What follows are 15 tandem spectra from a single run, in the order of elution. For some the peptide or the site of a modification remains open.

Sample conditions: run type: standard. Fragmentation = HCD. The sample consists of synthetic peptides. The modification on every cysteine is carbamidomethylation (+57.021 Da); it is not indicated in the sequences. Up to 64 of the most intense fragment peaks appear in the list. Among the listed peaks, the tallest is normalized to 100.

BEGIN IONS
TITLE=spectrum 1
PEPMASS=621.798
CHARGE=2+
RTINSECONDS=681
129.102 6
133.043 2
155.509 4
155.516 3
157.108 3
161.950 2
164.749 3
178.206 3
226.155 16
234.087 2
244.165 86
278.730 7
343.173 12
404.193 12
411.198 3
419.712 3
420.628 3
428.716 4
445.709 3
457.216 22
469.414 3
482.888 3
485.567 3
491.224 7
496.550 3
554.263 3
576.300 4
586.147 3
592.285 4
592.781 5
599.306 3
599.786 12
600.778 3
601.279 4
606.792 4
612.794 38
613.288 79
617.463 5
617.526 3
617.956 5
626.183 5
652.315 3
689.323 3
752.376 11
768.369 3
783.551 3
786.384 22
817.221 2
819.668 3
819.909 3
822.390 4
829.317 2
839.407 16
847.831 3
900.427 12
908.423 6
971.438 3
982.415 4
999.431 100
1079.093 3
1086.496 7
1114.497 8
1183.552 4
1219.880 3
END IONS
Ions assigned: 244.165 (y2), 404.193 (y3), 491.224 (y4), 592.285 (y5), 689.323 (y6), 786.384 (y7), 900.427 (y8), 1086.496 (y10), 343.173 (b3), 457.216 (b4), 554.263 (b5), 752.376 (b7), 839.407 (b8), 999.431 (b9), 129.102 (y1-H2O), 226.155 (y2-H2O), 768.369 (y7-H2O), 822.390 (b8-NH3), 411.198 (b8-H2O++), 982.415 (b9-NH3), 971.438 (a9), 612.794 (precursor-H2O++), 613.288 (precursor-NH3++), 133.043 (Imm-C(cam))
Match: RGENPPTSCPK (firm, 99%)
Theoretical neutral mass: 1241.5823 Da | Cleavages seen: 8 of 10 | Neutral mass: 1241.581 Da

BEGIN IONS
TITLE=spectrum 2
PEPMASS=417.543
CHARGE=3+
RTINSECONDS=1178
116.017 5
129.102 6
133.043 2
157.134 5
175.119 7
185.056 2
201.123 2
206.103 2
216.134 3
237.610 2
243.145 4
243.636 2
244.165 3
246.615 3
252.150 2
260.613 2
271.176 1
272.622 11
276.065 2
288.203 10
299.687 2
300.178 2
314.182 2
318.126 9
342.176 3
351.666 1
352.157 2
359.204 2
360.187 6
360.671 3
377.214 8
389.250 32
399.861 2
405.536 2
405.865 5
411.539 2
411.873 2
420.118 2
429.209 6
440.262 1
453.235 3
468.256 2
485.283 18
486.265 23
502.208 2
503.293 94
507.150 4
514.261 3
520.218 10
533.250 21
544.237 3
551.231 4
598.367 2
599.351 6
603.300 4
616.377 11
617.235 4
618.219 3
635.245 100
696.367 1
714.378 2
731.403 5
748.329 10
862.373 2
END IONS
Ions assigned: 175.119 (y1), 288.203 (y2), 389.250 (y3), 503.293 (y4), 252.150 (y4++), 616.377 (y5), 731.403 (y6), 216.134 (b2), 360.187 (b4), 520.218 (b5), 260.613 (b5++), 635.245 (b6), 318.126 (b6++), 748.329 (b7), 862.373 (b8), 271.176 (y2-NH3), 485.283 (y4-H2O), 486.265 (y4-NH3), 243.145 (y4-H2O++), 243.636 (y4-NH3++), 598.367 (y5-H2O), 599.351 (y5-NH3), 299.687 (y5-H2O++), 300.178 (y5-NH3++), 714.378 (y6-NH3), 342.176 (b4-H2O), 502.208 (b5-H2O), 617.235 (b6-H2O), 618.219 (b6-NH3), 411.539 (precursor-H2O+++), 276.065 (internal CD), 420.118 (internal GSCD), 133.043 (Imm-C(cam)), 411.873 (precursor-H2O+++ isotope)
Match: KSGSCDLNTLR (firm, 99%)
Theoretical neutral mass: 1249.6085 Da | Cleavages seen: 8 of 10 | Neutral mass: 1249.607 Da

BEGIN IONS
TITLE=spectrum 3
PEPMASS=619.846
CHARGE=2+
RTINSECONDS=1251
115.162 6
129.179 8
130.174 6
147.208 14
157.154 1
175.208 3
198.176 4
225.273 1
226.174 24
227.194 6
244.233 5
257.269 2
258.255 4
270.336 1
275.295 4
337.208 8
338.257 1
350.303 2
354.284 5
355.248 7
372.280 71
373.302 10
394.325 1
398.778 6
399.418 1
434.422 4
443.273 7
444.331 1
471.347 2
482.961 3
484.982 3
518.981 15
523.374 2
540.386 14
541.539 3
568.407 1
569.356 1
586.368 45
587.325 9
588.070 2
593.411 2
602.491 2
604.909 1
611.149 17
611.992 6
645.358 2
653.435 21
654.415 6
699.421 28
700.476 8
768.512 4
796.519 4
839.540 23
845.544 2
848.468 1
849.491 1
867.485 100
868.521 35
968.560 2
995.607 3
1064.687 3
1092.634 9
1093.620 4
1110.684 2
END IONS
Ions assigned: 867.485 (b8), 849.491 (y8-H2O)
Match: SRQVDLPAPQK (tentative, 60%)
Neutral mass: 1237.677 Da

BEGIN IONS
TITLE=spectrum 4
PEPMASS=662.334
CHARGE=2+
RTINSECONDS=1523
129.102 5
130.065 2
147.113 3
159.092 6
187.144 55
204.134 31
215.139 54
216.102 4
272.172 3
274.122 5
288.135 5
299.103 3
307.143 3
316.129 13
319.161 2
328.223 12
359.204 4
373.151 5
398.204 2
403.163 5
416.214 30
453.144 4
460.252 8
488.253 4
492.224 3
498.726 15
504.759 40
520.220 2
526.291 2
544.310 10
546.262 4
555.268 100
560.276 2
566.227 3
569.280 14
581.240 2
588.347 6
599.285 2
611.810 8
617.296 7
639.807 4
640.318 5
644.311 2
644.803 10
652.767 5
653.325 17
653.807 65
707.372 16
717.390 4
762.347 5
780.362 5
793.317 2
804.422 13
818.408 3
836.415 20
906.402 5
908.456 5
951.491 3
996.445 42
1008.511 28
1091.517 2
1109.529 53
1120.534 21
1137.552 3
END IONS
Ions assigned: 147.113 (y1), 204.134 (y2), 319.161 (y3), 416.214 (y4), 544.310 (y5), 707.372 (y6), 836.415 (y7), 996.445 (y8), 498.726 (y8++), 1109.529 (y9), 555.268 (y9++), 611.810 (y10++), 215.139 (b2), 328.223 (b3), 488.253 (b4), 617.296 (b5), 780.362 (b6), 908.456 (b7), 1120.534 (b9), 129.102 (y1-H2O), 398.204 (y4-H2O), 818.408 (y7-H2O), 1091.517 (y9-H2O), 546.262 (y9-H2O++), 599.285 (b5-H2O), 762.347 (b6-H2O), 187.144 (a2), 653.325 (precursor-H2O++), 274.122 (internal LC), 403.163 (internal LCE), 453.144 (internal CEY), 566.227 (internal LCEY), 581.240 (internal CEYK)
Match: TILCEYKPDGK (firm, 99%)
Theoretical neutral mass: 1322.6540 Da | Cleavages seen: 10 of 10 | Neutral mass: 1322.653 Da

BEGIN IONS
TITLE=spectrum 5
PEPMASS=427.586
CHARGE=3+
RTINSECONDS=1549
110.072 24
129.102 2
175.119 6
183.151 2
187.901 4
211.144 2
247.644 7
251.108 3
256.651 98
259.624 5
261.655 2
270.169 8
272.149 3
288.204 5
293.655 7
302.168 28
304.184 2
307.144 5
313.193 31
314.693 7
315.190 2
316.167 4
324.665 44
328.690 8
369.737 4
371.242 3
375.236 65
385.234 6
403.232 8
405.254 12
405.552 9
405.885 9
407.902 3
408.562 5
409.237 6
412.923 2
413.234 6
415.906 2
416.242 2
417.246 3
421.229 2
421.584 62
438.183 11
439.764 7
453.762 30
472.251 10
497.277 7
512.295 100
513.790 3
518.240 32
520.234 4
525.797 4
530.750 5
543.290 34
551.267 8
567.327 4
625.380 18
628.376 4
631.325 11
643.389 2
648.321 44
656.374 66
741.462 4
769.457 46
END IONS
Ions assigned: 175.119 (y1), 288.204 (y2), 375.236 (y3), 512.295 (y4), 256.651 (y4++), 625.380 (y5), 313.193 (y5++), 369.737 (y6++), 405.254 (y7++), 472.251 (b4), 543.290 (b5), 272.149 (b5++), 656.374 (b6), 328.690 (b6++), 769.457 (b7), 385.234 (b7++), 453.762 (b8++), 497.277 (b9++), 247.644 (y4-H2O++), 304.184 (y5-H2O++), 628.376 (a6), 741.462 (a7), 421.584 (precursor-H2O+++), 110.072 (Imm-H)
Match: VRSEALLHSLR (firm, 99%)
Theoretical neutral mass: 1279.7361 Da | Cleavages seen: 7 of 10 | Neutral mass: 1279.736 Da

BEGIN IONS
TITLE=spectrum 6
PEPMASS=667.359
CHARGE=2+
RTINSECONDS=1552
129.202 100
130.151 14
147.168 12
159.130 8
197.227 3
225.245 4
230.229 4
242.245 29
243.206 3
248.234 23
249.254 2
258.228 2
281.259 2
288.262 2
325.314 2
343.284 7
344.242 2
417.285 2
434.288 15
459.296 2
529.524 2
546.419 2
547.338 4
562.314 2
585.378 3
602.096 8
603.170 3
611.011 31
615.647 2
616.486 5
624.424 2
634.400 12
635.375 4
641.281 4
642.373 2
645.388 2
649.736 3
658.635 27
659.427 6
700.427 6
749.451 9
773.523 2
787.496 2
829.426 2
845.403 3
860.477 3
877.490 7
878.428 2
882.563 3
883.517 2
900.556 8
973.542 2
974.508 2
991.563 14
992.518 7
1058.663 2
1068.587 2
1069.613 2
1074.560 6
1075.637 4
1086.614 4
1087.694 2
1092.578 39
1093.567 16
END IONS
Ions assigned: none
Match: LKTNQDSLWTK (tentative, 60%)
Neutral mass: 1332.703 Da

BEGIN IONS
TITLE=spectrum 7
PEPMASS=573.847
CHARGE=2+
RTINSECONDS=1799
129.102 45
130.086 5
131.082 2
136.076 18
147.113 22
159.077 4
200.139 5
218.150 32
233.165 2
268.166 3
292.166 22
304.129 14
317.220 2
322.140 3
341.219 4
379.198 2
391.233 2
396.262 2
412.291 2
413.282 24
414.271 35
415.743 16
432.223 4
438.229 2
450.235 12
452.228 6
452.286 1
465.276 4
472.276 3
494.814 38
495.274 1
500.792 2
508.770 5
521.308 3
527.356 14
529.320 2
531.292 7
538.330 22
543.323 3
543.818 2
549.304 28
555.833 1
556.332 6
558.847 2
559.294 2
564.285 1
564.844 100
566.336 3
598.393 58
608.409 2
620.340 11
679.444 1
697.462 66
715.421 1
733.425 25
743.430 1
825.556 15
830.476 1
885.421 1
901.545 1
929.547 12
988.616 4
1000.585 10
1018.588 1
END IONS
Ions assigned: 147.113 (y1), 218.150 (y2), 317.220 (y3), 414.271 (y4), 527.356 (y5), 598.393 (y6), 697.462 (y7), 825.556 (y8), 413.282 (y8++), 988.616 (y9), 494.814 (y9++), 538.330 (y10++), 159.077 (b2), 322.140 (b3), 450.235 (b4), 549.304 (b5), 620.340 (b6), 733.425 (b7), 830.476 (b8), 415.743 (b8++), 929.547 (b9), 465.276 (b9++), 1000.585 (b10), 500.792 (b10++), 129.102 (y1-H2O), 130.086 (y1-NH3), 200.139 (y2-H2O), 396.262 (y4-H2O), 529.320 (y10-H2O++), 304.129 (b3-H2O), 432.223 (b4-H2O), 531.292 (b5-H2O), 715.421 (b7-H2O), 131.082 (a2), 521.308 (a5), 564.844 (precursor-H2O++), 268.166 (internal PVA), 292.166 (internal YK), 379.198 (internal SYK), 391.233 (internal YKV), 412.291 (internal KVAL), 136.076 (Imm-Y)
Match: ASYKVALPVAK (firm, 99%)
Theoretical neutral mass: 1145.6808 Da | Cleavages seen: 10 of 10 | Neutral mass: 1145.679 Da

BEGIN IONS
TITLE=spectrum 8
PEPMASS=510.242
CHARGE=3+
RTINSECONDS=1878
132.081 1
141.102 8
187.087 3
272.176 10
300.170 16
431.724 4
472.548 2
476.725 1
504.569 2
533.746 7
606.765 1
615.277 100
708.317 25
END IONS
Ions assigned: 476.725 (y7++), 533.746 (y8++), 615.277 (y9++), 708.317 (y10++), 472.548 (y10+++), 300.170 (b2), 606.765 (y9-NH3++), 272.176 (a2), 504.569 (precursor-NH3+++)
Match: LWYNERCFANR (good, 90%)
Theoretical neutral mass: 1527.7041 Da | Cleavages seen: 4 of 10 | Neutral mass: 1527.704 Da

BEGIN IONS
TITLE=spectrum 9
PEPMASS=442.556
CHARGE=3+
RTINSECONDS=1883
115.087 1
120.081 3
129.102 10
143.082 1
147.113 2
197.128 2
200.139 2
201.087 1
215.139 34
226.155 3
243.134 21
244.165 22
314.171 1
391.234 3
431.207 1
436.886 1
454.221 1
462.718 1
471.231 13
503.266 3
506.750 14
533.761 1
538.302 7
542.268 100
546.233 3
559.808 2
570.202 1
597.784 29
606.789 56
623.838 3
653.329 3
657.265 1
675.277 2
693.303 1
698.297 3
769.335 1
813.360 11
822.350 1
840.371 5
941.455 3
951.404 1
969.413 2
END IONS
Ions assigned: 147.113 (y1), 244.165 (y2), 391.234 (y3), 538.302 (y4), 653.329 (y5), 813.360 (y6), 941.455 (y7), 471.231 (y7++), 506.750 (y8++), 542.268 (y9++), 606.789 (y10++), 243.134 (b2), 314.171 (b3), 129.102 (y1-H2O), 226.155 (y2-H2O), 462.718 (y7-NH3++), 597.784 (y10-H2O++), 215.139 (a2), 436.886 (precursor-NH3+++), 115.087 (internal AA-CO), 143.082 (internal AA), 200.139 (internal AK), 201.087 (internal EA), 431.207 (internal AAKC), 570.202 (internal CDFF), 120.081 (Imm-F)
Match: LEAAKCDFFPK (firm, 99%)
Theoretical neutral mass: 1324.6486 Da | Cleavages seen: 10 of 10 | Neutral mass: 1324.646 Da

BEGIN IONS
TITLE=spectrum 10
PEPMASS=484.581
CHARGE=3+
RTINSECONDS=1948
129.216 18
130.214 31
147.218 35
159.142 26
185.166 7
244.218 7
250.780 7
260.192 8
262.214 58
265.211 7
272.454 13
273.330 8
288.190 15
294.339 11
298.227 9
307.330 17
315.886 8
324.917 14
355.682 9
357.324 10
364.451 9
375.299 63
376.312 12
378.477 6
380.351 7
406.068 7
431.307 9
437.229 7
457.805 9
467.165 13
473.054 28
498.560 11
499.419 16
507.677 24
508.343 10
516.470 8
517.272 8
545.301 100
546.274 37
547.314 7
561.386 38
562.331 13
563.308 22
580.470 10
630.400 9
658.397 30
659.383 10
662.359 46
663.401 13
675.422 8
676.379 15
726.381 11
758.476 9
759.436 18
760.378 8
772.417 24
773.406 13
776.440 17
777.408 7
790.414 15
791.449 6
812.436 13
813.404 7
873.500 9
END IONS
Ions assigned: 662.359 (y5)
Match: EYRNLNTWIDK (tentative, 60%)
Neutral mass: 1450.721 Da

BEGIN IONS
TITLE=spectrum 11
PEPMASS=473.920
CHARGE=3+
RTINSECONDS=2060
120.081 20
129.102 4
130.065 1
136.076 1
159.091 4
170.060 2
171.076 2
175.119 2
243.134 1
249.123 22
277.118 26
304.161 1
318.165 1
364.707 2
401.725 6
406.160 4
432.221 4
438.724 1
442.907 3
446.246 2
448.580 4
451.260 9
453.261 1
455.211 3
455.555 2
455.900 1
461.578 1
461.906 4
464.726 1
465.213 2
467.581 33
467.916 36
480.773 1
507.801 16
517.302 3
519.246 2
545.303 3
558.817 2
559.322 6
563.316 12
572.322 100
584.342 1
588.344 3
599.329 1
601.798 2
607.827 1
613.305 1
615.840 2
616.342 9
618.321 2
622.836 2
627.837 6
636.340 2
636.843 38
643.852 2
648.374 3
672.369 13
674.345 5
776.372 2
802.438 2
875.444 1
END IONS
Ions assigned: 175.119 (y1), 304.161 (y2), 432.221 (y3), 545.303 (y4), 674.345 (y5), 802.438 (y6), 401.725 (y6++), 451.260 (y7++), 507.801 (y8++), 572.322 (y9++), 636.843 (y10++), 277.118 (b2), 406.160 (b3), 519.246 (b4), 618.321 (b5), 875.444 (b7), 563.316 (y9-H2O++), 627.837 (y10-H2O++), 364.707 (b6-H2O++), 249.123 (a2), 467.916 (precursor-H2O+++), 243.134 (internal EL), 120.081 (Imm-F)
Match: FEELVKEIQER (firm, 99%)
Theoretical neutral mass: 1418.7405 Da | Cleavages seen: 10 of 10 | Neutral mass: 1418.738 Da

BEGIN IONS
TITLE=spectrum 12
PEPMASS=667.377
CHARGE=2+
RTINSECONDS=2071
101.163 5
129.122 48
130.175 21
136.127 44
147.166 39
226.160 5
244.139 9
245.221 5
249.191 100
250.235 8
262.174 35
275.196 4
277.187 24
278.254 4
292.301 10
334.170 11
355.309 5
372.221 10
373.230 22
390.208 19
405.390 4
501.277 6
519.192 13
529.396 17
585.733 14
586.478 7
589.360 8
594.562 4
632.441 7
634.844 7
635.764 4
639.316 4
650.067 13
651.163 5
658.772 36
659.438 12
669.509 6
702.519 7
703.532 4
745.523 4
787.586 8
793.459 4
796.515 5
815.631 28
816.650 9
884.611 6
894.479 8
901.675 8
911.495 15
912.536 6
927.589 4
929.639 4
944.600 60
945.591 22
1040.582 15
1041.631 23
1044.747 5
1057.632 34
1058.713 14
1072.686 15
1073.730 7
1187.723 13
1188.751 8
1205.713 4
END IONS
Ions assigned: 334.170 (b3), 1040.582 (y9-NH3)
Match: YIGVRILEQDK (tentative, 60%)
Neutral mass: 1332.739 Da

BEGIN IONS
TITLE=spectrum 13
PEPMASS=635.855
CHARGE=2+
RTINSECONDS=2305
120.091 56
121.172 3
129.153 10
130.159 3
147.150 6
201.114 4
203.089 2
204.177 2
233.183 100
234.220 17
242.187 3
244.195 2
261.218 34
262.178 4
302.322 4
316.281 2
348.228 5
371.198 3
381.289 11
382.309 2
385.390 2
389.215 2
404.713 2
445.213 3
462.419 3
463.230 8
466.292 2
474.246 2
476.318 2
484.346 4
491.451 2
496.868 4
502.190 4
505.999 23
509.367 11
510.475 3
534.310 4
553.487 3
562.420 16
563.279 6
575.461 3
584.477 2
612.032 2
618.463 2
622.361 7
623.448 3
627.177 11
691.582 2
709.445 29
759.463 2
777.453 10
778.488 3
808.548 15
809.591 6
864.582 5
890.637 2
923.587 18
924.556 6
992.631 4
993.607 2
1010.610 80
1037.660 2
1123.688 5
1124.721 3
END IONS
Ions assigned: 445.213 (b4-H2O)
Match: FLSDVSLKFSK (tentative, 60%)
Neutral mass: 1269.695 Da

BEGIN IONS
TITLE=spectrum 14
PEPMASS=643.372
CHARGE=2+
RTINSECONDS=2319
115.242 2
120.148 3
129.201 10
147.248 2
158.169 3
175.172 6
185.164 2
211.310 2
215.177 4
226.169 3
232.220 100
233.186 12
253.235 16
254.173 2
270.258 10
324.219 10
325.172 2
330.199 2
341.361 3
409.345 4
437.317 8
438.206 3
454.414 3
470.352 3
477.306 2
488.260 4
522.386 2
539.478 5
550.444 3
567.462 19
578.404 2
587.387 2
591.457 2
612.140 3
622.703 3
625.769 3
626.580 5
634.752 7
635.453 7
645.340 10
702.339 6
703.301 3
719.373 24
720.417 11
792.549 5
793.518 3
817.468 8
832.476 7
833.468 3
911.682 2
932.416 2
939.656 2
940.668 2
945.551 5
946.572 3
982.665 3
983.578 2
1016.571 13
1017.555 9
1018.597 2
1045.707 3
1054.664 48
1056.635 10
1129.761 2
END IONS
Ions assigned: 1016.571 (y9), 324.219 (b6-NH3++)
Match: LRALLPQFDGR (tentative, 60%)
Neutral mass: 1284.729 Da

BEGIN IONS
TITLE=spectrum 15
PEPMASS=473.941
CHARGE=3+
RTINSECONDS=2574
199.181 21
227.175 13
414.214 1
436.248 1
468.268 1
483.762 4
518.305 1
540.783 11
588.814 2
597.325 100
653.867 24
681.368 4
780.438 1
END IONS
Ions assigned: 518.305 (y4), 681.368 (y5), 780.438 (y6), 483.762 (y7++), 540.783 (y8++), 597.325 (y9++), 653.867 (y10++), 436.248 (y10+++), 227.175 (b2), 588.814 (y9-NH3++), 199.181 (a2), 468.268 (precursor-NH3+++), 414.214 (internal LNW)
Match: LLLNWVYNTRK (firm, 99%)
Theoretical neutral mass: 1418.8034 Da | Cleavages seen: 7 of 10 | Neutral mass: 1418.801 Da